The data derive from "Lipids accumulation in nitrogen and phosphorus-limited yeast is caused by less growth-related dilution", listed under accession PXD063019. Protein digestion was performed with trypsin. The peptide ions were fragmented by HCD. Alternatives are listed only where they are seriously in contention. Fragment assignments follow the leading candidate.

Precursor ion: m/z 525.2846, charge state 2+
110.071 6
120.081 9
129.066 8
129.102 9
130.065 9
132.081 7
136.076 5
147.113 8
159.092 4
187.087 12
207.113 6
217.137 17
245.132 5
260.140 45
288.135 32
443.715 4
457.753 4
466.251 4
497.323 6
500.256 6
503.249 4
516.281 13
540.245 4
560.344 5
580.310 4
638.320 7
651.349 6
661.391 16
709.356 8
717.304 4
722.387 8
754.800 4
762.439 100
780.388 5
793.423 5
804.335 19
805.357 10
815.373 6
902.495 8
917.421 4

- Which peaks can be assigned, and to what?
  129.102 -> y1-H2O | 147.113 -> y1 | 159.092 -> imm(W) | 260.140 -> a2 | 288.135 -> b2 | 466.251 -> y8-NH3^2 | 516.281 -> parent-H2O^2 | 560.344 -> y5 | 661.391 -> y6 | 762.439 -> y7

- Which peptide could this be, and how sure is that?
  * TWTTSNVLK [confident]

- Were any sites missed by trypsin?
  No missed cleavages.

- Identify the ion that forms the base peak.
  The annotation at m/z 762.439 is y7, which stands for the last 7 residues (TTSNVLK), charge 1+.